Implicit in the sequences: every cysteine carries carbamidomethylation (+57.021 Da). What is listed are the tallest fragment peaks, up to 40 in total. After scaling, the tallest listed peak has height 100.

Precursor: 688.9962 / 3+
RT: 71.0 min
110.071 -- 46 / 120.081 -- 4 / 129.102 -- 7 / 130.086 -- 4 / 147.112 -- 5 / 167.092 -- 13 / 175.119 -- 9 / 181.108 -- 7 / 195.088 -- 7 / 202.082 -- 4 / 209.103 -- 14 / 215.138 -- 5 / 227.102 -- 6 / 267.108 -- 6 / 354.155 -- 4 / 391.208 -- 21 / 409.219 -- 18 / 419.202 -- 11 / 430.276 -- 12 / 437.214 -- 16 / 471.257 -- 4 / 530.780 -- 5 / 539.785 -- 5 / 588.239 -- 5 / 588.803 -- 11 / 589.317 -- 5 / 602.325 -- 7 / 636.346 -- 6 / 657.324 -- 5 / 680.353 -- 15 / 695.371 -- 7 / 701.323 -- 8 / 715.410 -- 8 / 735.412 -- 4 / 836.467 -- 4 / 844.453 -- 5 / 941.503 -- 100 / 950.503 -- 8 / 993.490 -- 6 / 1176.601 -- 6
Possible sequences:
- HAYSEILEEPHNCPLQK (confidence 90%)
Modifications: only the fixed ones | Monoisotopic mass: 2063.9735 Da | Precursor mass error: -3.2 ppm | Share of listed intensity explained: 24% | Cleavages seen: 5 of 16 | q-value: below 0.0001 | Protein: CST complex subunit CTC1 (Ctc1, Q5SUQ9) | Location: 521-537 | Taxon: Mus musculus | Precursor neutral mass: 2063.967 Da
Marked peaks:
110.071 -- 46 "immonium H" / 120.081 -- 4 "?" / 129.102 -- 7 "y(1)-H2O" / 130.086 -- 4 "y(1)-NH3" / 147.112 -- 5 "y(1)" / 167.092 -- 13 "?" / 175.119 -- 9 "?" / 181.108 -- 7 "a(2)" / 195.088 -- 7 "?" / 202.082 -- 4 "?" / 209.103 -- 14 "b(2)" / 215.138 -- 5 "?" / 227.102 -- 6 "?" / 267.108 -- 6 "?" / 354.155 -- 4 "b(3)-H2O" / 391.208 -- 21 "?" / 409.219 -- 18 "?" / 419.202 -- 11 "?" / 430.276 -- 12 "?" / 437.214 -- 16 "?" / 471.257 -- 4 "?" / 530.780 -- 5 "?" / 539.785 -- 5 "?" / 588.239 -- 5 "b(5)" / 588.803 -- 11 "?" / 589.317 -- 5 "?" / 602.325 -- 7 "?" / 636.346 -- 6 "?" / 657.324 -- 5 "?" / 680.353 -- 15 "?" / 695.371 -- 7 "?" / 701.323 -- 8 "b(6)" / 715.410 -- 8 "?" / 735.412 -- 4 "?" / 836.467 -- 4 "?" / 844.453 -- 5 "?" / 941.503 -- 100 "?" / 950.503 -- 8 "?" / 993.490 -- 6 "y(8)" / 1176.601 -- 6 "?"
Probably co-isolated: ELGHPEIGDAIAR/2 at m/z 689.36, with y(1) 175.119, y(4) 430.276, b(4) 437.214, y(6) 602.325, y(7) 715.410, y(8) 844.453, y(9) 941.503

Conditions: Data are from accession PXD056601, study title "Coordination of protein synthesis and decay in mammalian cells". The biological material was derived from Mus musculus. Digestion protease: trypsin. Acquisition details: instrument Orbitrap Exploris 480, fragmentation HCD.